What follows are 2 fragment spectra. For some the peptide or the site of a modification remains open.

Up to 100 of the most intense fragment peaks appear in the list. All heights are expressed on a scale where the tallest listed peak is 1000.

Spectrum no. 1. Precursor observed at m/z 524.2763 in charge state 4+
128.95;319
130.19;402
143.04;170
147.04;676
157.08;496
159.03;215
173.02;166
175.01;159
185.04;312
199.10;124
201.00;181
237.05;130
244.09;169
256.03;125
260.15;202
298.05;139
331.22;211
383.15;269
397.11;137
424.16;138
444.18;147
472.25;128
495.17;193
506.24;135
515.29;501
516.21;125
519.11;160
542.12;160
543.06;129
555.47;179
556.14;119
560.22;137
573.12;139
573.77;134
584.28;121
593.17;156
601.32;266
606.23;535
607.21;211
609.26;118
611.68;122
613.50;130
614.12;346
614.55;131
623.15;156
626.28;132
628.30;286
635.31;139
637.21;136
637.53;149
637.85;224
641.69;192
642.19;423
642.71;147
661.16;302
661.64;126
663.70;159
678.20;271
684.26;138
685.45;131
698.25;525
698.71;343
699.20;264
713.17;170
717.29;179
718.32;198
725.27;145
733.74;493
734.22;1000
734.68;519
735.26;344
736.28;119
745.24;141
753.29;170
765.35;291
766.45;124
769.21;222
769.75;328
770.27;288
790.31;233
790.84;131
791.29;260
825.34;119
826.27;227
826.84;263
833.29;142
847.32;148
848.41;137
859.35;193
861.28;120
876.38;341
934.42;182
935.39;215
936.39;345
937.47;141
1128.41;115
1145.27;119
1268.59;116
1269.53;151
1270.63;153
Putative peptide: LAAC[Propionamide]C[Carbamidomethyl]HVTTETAHLAIALK
How sure: 80%
Labelled peaks: {"147.04": "y1", "157.08": "a2", "185.04": "b2", "256.03": "b3", "260.15": "y2", "331.22": "y3", "444.18": "y4", "515.29": "y5", "516.21": "y5 isotope", "584.28": "y11 2+", "628.30": "y6", "635.31": "y12 2+", "661.16": "y18 3+", "684.26": "y13 2+", "734.22": "b13 2+", "765.35": "y7", "766.45": "y7 isotope", "790.31": "b14 2+", "826.27": "b7", "1268.59": "y12"}

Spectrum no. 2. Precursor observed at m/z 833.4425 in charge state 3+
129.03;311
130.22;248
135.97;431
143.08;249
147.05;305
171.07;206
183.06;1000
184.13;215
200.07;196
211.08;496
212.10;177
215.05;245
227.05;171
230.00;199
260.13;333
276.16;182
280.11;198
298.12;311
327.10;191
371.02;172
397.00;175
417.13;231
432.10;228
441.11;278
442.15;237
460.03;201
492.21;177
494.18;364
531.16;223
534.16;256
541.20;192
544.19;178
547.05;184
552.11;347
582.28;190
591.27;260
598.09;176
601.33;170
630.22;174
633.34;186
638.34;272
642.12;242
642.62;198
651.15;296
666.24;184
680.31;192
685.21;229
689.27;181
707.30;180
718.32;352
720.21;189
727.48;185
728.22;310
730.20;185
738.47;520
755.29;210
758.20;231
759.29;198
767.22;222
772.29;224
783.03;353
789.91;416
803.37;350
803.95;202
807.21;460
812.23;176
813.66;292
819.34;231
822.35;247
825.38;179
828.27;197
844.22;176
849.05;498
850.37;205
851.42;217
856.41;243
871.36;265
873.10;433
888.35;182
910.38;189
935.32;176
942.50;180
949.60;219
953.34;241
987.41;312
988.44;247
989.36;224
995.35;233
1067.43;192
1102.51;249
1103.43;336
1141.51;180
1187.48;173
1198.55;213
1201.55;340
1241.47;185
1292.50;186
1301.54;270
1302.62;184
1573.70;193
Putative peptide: PLSTQDDVAASLVVDHGISVYAIK
How sure: 99%
Modifications: none
Calculated mass: 2497.3064 Da
Explained intensity: 30%
Cleavages seen: 15 of 23
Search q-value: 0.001
Labelled peaks: {"129.03": "y1-H2O", "135.97": "Imm-Y", "147.05": "y1", "183.06": "a2", "211.08": "b2", "260.13": "y2", "280.11": "b3-H2O", "298.12": "b3", "494.18": "y4", "601.33": "y11 2+", "651.15": "y12 2+", "680.31": "y6", "707.30": "y13 2+", "825.38": "b16 2+", "850.37": "y8", "856.41": "b8", "871.36": "y17 2+", "910.38": "b9-NH3 or b18 2+", "953.34": "b19 2+", "987.41": "y9", "988.44": "y9 isotope", "1067.43": "b11-H2O", "1102.51": "y10", "1198.55": "b12", "1201.55": "y11"}

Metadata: Sample species: Trichodesmium erythraeum IMS101. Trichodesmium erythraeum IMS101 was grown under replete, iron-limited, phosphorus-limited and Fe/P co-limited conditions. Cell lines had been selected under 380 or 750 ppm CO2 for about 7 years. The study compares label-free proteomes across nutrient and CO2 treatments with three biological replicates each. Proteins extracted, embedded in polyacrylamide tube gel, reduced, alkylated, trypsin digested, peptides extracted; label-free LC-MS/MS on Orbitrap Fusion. Sample details: strain: IMS101. Digestion: trypsin. Source instrument: Orbitrap Fusion. Fragment masses are of low resolution, good to about 0.5 m/z.